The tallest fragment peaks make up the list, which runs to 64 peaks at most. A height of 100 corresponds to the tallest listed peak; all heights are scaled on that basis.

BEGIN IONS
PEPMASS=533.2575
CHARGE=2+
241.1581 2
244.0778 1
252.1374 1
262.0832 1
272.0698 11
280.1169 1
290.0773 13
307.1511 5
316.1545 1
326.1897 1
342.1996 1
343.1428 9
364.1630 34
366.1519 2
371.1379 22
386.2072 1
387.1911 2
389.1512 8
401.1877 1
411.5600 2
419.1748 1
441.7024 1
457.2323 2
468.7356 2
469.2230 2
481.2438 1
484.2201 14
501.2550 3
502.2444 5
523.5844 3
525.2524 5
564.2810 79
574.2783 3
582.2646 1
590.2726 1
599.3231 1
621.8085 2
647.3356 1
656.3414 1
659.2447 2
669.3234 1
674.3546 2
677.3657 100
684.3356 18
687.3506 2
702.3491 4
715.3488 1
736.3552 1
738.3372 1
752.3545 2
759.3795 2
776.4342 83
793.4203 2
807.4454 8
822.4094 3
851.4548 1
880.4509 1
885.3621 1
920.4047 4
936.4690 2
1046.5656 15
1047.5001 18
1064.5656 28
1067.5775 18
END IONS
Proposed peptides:
#1 EC[+57.0215]VLK[+72.0211]GC[+57.0215]K: probable
Chemical formula: C43H76N12O15S2 | Theoretical neutral mass: 1064.4995 Da | Share of listed intensity explained: 69% | Bonds covered: 6 of 7 | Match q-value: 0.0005 | Protein: Isoamyl acetate-hydrolyzing esterase 1 homolog (Iah1, Q9DB29) | Position in protein: 144-151 | Protein's organism: Mus musculus | Neutral mass: 1064.500 Da | Residues the ladder does not order: C7-K8
Ion assignments:
677.3657 y5
776.4342 y6
564.2810 y4
364.1630 y3
371.1379 b3-H2O
684.3356 b5-H2O
484.2201 b4-H2O
290.0773 b2
272.0698 b2-H2O
389.1512 b3
702.3491 b5
468.7356 y7^2
674.3546 a5
759.3795 b6
936.4690 y7
262.0832 a2

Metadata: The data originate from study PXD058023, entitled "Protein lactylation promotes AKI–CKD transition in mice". Origin (species): Mus musculus. Recorded for this sample: material: kidney. Digested with trypsin. Note that the instrument was timsTOF Pro. Charge deconvolution was applied to those fragments whose charge was readable.